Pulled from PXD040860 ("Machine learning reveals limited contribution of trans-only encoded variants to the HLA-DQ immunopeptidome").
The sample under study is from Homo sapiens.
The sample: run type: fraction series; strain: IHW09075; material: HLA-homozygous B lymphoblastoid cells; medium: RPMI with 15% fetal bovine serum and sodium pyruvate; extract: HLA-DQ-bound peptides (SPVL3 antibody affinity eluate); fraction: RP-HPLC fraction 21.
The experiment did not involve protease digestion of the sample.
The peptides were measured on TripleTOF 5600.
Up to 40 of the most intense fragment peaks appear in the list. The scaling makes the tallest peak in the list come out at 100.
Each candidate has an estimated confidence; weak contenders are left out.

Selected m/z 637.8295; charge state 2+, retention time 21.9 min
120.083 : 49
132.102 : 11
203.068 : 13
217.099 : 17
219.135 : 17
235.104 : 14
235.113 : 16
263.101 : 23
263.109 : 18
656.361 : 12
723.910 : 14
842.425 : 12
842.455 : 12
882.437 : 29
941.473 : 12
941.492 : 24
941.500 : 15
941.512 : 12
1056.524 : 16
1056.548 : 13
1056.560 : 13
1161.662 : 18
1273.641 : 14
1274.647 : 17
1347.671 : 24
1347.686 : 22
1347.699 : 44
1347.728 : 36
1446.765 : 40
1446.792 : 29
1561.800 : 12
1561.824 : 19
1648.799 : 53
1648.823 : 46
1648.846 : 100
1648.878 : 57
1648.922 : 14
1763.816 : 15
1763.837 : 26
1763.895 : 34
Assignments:
132.10 y1
219.14 y2
656.36 b6
842.43 b8
941.49 b9
1056.52 b10
1274.65 prec
Best hit: KELGLDEGVDSL (strong, 90%)
Elemental formula: C54H91N13O22; Monoisotopic mass: 1273.6402 Da; Intensity explained: 11%; Bonds covered: 5 of 11; Source protein: DnaJ homolog subfamily C member 9 (DNAJC9, Q8WXX5); Protein positions: 205-216; Observed mass: 1273.644 Da
Probable co-eluting peptide: FDSDVGEYRAVTELGRP/3 at m/z 637.65, with b2 263.10, y12 1347.70, y13 1446.77, y14 1561.80, y15 1648.82, y16 1763.84